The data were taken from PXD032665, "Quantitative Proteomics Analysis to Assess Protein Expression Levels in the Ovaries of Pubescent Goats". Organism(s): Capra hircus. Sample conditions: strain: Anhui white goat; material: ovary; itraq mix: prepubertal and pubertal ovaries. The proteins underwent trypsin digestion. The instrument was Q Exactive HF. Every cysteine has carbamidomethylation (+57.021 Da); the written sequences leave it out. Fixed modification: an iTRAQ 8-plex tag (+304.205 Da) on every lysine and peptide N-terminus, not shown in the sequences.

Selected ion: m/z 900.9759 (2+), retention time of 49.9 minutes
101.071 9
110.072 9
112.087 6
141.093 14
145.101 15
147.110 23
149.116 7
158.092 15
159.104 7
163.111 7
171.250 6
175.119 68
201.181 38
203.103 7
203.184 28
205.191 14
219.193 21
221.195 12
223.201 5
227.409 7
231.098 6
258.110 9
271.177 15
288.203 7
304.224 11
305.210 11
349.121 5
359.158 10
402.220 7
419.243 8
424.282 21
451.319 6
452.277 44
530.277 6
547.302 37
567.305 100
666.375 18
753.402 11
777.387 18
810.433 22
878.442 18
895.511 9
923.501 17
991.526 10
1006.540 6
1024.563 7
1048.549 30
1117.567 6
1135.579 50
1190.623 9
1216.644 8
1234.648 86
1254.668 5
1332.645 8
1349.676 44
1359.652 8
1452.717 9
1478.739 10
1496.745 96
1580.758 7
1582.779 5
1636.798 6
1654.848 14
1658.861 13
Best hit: FDVSGLTTEQMLR (prob. 99%)
Chemical formula: C71[13C]7H129N20[15N]O25S
Calculated monoisotopic mass: 1799.9394 Da
Precursor mass error: -1.2 ppm
Order not shown by the fragments: T8-E9
Ions assigned:
mz,ion
175.119,y1
288.203,y2
419.243,y3
547.302,y4
777.387,y6
878.442,y7
991.526,y8
1048.549,y9
1135.579,y10
1234.648,y11
1349.676,y12
452.277,b1
567.305,b2
666.375,b3
753.402,b4
810.433,b5
1024.563,b7
158.092,y1-NH3
271.177,y2-NH3
402.220,y3-NH3
530.277,y4-NH3
1117.567,y10-H2O
1216.644,y11-H2O
1332.645,y12-NH3
424.282,a1
203.103,int TT
231.098,int TE
258.110,int EQ
359.158,int TEQ
101.071,immonium Q
112.087,immonium R-NH3